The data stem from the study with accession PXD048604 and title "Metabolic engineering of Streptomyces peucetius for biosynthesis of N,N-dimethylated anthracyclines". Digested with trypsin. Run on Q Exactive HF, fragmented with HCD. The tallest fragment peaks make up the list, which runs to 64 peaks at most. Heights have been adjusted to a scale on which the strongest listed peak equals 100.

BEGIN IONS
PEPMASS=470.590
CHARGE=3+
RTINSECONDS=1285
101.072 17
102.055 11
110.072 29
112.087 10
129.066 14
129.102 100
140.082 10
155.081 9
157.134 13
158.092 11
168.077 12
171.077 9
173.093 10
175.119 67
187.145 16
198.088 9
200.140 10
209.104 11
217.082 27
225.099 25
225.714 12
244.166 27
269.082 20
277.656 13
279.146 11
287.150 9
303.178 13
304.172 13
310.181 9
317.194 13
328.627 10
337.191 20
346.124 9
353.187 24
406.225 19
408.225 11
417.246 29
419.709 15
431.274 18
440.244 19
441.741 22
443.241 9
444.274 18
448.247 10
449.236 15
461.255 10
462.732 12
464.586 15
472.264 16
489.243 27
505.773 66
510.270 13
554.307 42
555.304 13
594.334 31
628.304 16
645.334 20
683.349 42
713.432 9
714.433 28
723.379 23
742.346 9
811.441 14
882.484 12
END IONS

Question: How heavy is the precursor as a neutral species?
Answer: A neutral mass of 1408.748 Da follows from (m/z − 1.00728) × 3.

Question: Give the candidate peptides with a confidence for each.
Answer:
#1 QGTIGAAKEHLER | confident, 99%

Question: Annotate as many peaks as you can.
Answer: y1 (175.119); y3 (417.246); y4 (554.307); y4^2+ (277.656); y5 (683.349); y6 (811.441); y6^2+ (406.225); y7 (882.484); y7^2+ (441.741); y9^2+ (505.773); b2-H2O (168.077); b6-H2O (510.270); a1 (101.072); a2 (158.092); p-H2O^3+ (464.586); imm E (102.055); imm H (110.072); imm R-NH3 (112.087)

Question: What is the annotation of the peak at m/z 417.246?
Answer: That's y3 at m/z 417.246, in other words the last 3 residues (LER), charge 1+.

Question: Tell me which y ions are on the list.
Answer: y1, y3, y4, y5, y6, y7 and y9.

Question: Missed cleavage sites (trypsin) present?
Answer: 1 altogether: after K8.